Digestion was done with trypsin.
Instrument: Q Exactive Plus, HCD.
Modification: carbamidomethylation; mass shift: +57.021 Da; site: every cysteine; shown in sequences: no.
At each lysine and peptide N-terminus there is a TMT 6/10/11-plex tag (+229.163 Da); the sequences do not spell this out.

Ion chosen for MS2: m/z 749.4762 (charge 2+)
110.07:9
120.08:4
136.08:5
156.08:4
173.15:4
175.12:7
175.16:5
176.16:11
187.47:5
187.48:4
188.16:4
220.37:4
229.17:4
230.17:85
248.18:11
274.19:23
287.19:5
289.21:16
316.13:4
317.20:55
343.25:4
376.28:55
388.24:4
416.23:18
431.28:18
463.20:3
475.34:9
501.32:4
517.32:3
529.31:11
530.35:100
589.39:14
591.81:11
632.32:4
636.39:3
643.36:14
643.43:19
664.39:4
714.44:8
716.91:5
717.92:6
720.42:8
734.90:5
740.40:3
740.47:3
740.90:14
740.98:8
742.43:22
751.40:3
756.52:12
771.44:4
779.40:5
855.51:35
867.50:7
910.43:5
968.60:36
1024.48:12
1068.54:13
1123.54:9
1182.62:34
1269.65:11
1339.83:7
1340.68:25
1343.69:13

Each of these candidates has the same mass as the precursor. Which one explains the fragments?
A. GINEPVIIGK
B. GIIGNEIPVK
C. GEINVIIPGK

Answer: C
Matching b and y ions: 4 for A, 3 for B and 11 for C.

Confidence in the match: confident
Annotation:
* 230.17 = intact tag
* 287.19 = b1
* 376.28 = y1
* 388.24 = a2
* 416.23 = b2
* 501.32 = a3
* 529.31 = b3
* 530.35 = y3
* 643.36 = b4
* 643.43 = y4
* 714.44 = a5
* 740.47 = precursor-H2O^2
* 742.43 = b5
* 756.52 = y5
* 855.51 = b6
* 968.60 = b7